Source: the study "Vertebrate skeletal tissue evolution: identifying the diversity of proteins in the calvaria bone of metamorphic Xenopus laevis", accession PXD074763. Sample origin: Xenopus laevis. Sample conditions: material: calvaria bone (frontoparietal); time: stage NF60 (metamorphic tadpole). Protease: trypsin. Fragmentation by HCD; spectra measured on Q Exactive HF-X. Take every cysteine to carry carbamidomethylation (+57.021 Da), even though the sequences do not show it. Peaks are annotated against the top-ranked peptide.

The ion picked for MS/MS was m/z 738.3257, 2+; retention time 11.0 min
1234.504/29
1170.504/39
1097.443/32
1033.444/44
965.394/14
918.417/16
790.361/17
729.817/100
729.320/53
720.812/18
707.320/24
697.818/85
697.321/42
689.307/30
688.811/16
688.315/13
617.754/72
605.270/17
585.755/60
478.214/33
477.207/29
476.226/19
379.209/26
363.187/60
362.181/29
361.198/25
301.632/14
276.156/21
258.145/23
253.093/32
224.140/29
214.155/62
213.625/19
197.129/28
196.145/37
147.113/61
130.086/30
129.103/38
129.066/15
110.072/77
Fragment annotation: precursor-NH3(2+) = 729.817; H immonium = 110.072; y10(2+) = 617.754; a2 = 214.155; y1 = 147.113; y3 = 363.187; y10-CH4SO(2+) = 585.755; precursor-H2O(2+) = 729.320; y9-CH4SO = 1033.444; y10-CH4SO = 1170.504; y1-H2O = 129.103; y4 = 478.214; HD internal = 253.093; y9 = 1097.443; y1-NH3 = 130.086; y6-H2O = 689.307; b3-NH3 = 362.181; b4-NH3 = 477.207; b2-H2O = 224.140; y10 = 1234.504; b3 = 379.209; b3-H2O = 361.198; y6 = 707.320; y2-H2O = 258.145; y2 = 276.156; b4-H2O = 476.226; b5-NH3 = 605.270; y7-CH4SO = 790.361; y8-CH4SO = 918.417; y8-NH3 = 965.394
Likeliest peptide: QIHDQM(ox)TQDSEK (confidence 99%)
PTMs: oxidation on M6; Error: +0.7 ppm; Explained intensity: 80%; Bonds covered: 7 of 11; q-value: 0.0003; Observed mass: 1474.637 Da; Order not fixed by the main ion series: Q1-I2, D4-M6, T7-Q8